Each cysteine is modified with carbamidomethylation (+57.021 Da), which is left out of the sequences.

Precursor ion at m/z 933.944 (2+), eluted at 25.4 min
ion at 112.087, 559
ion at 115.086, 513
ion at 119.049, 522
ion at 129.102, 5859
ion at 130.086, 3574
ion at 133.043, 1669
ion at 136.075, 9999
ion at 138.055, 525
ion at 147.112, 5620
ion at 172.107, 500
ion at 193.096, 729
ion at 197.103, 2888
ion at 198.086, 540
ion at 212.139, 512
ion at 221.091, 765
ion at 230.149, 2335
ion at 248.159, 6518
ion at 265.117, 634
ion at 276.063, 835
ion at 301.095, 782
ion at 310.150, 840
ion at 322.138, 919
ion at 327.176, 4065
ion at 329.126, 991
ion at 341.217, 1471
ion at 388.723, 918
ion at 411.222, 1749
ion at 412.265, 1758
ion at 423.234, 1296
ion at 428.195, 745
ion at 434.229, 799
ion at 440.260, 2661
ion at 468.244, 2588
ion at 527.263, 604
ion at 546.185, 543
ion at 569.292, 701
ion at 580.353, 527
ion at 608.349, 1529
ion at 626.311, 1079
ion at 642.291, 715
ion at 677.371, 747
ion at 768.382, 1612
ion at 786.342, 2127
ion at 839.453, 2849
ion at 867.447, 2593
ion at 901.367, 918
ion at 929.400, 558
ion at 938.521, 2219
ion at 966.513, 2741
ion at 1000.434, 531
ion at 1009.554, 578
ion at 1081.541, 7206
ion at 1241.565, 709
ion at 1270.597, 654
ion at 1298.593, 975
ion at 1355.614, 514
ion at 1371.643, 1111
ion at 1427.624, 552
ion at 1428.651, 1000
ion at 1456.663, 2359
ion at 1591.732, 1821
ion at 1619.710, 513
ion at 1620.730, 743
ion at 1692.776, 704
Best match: (ac)-AGRLPACVVDCGTGYTK
Confidence: firm
Chemical formula: C78H127N23O26S2 | Theoretical neutral mass: 1865.8764 Da | Intensity explained: 86% | From protein: Actin related protein 3 (ACTR3, A0A5F5PZ18) | Position in protein: 2-18 | Organism: Equus caballus | Observed mass: 1865.873 Da
Peak labels: y1 at 147.11, y2 at 248.16, y3 at 411.22, y4 at 468.24, y5 at 569.29, y6 at 626.31, y7 at 786.34, y8 at 901.37, y9 at 1000.43, y13 at 1427.62, b3 at 327.18, b4 at 440.26, b6 at 608.35, b7 at 768.38, b8 at 867.45, b8^2 at 434.23, b9 at 966.51, b10 at 1081.54, b11 at 1241.57, b12 at 1298.59, b14 at 1456.66, b15 at 1619.71, y1-H2O at 129.10, y1-NH3 at 130.09, y2-H2O at 230.15, b3-NH3 at 310.15, b4-NH3 at 423.23, a4 at 412.27, a6 at 580.35, a8 at 839.45, a9 at 938.52, a12 at 1270.60, a15 at 1591.73, internal-GY-CO at 193.10, internal-GY at 221.09, internal-YT at 265.12, internal-DC at 276.06, internal-TGY at 322.14, internal-PAC at 329.13, internal-PACV at 428.20, internal-PACVV at 527.26, internal-PACVVD at 642.29, imm. R-NH3 at 112.09, imm. C(cam) at 133.04, imm. Y at 136.08

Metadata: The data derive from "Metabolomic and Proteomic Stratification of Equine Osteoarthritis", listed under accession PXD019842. The sample was taken from Equus caballus. Sample conditions: material: synovial fluid; extract: ProteoMiner depleted. The protease here was trypsin. The experiment used Q Exactive as its mass spectrometer.